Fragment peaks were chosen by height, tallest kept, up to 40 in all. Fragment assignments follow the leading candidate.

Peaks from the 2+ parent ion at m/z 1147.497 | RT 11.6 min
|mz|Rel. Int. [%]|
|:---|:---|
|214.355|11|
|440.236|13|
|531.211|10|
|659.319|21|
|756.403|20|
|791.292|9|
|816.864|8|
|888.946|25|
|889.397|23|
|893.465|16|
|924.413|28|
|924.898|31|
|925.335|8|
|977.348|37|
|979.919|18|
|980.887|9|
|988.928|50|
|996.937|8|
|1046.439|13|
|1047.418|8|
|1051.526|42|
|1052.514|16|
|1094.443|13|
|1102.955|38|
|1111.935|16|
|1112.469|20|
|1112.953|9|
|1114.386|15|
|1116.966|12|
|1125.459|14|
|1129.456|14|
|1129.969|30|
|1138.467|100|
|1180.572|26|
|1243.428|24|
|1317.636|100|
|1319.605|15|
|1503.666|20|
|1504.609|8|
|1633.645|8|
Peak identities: {"y12": 1317.64, "p-H2O(2+)": 1138.47, "y19(2+)": 988.93, "y10": 1051.53, "b21(2+)": 1102.96, "b10": 977.35, "y18(2+)": 924.41, "y11": 1180.57, "b12": 1243.43, "y12(2+)": 659.32, "y14": 1503.67, "y7": 756.40, "y19-H2O(2+)": 979.92, "y8": 893.47, "b11": 1114.39, "y4": 440.24, "y20(2+)": 1046.44, "b21-NH3(2+)": 1094.44, "b8": 791.29, "y15(2+)": 816.86, "b19-H2O(2+)": 996.94}
Match: MADEAGSEADHEGTHSTKRGHA
P(correct): 0.99
Theoretical neutral mass: 2292.9778 Da | Bond coverage: 12 of 21 | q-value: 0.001 | Organism: Homo sapiens | Precursor neutral mass: 2292.979 Da | Order not fixed by the main ion series: M1-A2, A5-S7, A9-D10, G13-T14, S16-K18, R19-H21

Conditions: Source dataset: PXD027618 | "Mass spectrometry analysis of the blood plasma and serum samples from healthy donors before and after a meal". Species: Homo sapiens. Conditions of this sample: material: blood serum; clinical group: healthy; extract: endogenous peptides (below 10 kDa ultrafiltrate, C18 desalted). Keep in mind that nobody digested this sample with a protease before measuring it. Mass spectrometer used: Q Exactive HF.